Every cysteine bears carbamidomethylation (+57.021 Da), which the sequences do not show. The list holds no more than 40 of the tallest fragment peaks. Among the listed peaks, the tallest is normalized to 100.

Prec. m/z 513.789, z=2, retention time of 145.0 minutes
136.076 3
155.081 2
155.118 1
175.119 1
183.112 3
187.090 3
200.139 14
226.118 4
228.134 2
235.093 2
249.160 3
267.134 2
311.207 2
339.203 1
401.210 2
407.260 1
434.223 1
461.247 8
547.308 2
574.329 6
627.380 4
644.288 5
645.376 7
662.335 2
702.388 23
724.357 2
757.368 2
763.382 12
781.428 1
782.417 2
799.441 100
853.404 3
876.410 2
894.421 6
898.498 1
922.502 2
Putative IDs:
  NLPGAISQAR (prob. 0.99)
Modified residues: none
Molecular formula: C43H75N15O14
Share of listed intensity explained: 70%
Bonds covered: 6 of 9
Source protein: Transcription termination/antitermination protein NusA (nusA, A0A2I1HZZ4)
Taxon: Schaalia odontolytica
Precursor neutral mass: 1025.563 Da
Termini: one end was not made by the enzyme
Fragment ions: 155.081 -> internal PG, 175.119 -> y1, 200.139 -> a2, 226.118 -> internal PGA, 228.134 -> b2, 339.203 -> internal LPGA, 461.247 -> y4, 574.329 -> y5, 702.388 -> y7, 781.428 -> b8, 782.417 -> y8-NH3, 799.441 -> y8

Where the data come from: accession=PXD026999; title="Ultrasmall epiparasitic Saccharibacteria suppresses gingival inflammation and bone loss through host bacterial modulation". Material from Schaalia odontolytica was analysed. Sample details: material: cell wall; medium: brain heart infusion (BHI) broth; time: 24 h growth; extract: mutanolysin-released cell wall proteins. The digestion used trypsin. Note that the instrument was Orbitrap Fusion.